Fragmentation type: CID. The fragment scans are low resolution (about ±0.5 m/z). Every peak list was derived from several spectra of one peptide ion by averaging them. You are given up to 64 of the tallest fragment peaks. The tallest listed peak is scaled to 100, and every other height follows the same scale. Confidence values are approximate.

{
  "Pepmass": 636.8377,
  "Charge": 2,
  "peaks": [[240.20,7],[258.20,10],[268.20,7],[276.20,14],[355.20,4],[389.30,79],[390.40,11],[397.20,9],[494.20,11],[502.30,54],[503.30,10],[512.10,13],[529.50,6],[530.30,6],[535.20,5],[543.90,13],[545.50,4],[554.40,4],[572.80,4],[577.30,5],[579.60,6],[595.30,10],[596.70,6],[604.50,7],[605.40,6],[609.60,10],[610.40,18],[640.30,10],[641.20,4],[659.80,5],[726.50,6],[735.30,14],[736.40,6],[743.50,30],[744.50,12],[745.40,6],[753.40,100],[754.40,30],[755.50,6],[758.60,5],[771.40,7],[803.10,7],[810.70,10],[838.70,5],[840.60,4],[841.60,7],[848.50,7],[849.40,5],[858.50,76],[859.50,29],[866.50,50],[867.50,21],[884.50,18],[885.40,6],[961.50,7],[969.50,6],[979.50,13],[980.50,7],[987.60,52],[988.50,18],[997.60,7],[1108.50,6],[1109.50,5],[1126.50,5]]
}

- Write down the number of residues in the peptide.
  The peptide has 11 residues.

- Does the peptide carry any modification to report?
  No, none to report.

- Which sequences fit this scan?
  #1 EGVEDQLILEK, 99%

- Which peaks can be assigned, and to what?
  a(3) or y(2)-H2O at 258.20, b(3)-H2O at 268.20, y(2) at 276.20, y(3) at 389.30, y(3) 13C at 390.40, b(4)-H2O at 397.20, y(8)²⁺ at 494.20, y(4) at 502.30, y(4) 13C at 503.30, b(5) at 530.30, y(9)²⁺ at 543.90, b(6)-H2O at 640.30, y(6)-NH3 at 726.50, y(6) at 743.50, y(6) 13C at 744.50, b(7)-H2O at 753.40, b(7)-H2O 13C at 754.40, b(7) at 771.40, y(7)-H2O at 840.60, y(7)-NH3 at 841.60, y(7) at 858.50, y(7) 13C at 859.50, b(8)-H2O at 866.50, b(8)-H2O 13C at 867.50, b(8) at 884.50, b(8) 13C at 885.40, b(9)-H2O at 979.50, y(8) at 987.60, y(8) 13C at 988.50, b(9) at 997.60, b(10)-H2O at 1108.50